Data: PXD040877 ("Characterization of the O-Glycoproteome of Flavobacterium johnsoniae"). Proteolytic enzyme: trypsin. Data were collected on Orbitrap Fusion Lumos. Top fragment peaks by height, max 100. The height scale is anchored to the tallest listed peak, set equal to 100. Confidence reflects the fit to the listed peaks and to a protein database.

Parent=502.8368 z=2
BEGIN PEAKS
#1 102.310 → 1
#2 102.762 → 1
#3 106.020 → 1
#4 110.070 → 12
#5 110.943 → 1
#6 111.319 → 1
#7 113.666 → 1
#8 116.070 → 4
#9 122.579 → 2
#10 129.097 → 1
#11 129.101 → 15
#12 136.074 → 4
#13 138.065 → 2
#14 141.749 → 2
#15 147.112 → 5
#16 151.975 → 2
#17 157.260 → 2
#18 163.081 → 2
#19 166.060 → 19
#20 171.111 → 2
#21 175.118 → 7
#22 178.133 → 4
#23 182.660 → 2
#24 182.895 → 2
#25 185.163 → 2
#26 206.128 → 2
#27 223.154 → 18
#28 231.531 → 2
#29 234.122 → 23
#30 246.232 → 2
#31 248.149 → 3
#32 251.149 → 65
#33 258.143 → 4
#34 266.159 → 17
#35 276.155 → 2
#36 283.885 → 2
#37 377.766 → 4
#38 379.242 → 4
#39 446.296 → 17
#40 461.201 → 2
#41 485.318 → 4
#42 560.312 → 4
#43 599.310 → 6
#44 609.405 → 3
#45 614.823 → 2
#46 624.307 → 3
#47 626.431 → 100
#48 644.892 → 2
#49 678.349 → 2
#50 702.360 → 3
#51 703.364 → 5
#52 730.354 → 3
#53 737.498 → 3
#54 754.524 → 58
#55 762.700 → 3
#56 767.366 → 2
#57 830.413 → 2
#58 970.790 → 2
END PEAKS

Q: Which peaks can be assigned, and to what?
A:
* 110.070 = H immonium
* 175.118 = y1
* 223.154 = a2
* 251.149 = b2
* 266.159 = int(HK)
* 377.766 = y6++
* 379.242 = b3
* 446.296 = y7++
* 609.405 = y5-NH3
* 626.431 = y5
* 737.498 = y6-NH3
* 754.524 = y6

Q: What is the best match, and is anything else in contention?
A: LHKPLKIR
Confidence: 0.98

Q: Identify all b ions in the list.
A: b2 and b3.

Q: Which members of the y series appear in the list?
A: y1, y5, y6 and y7.

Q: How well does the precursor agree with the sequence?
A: Expected m/z 502.8400; deviation -6.4 ppm.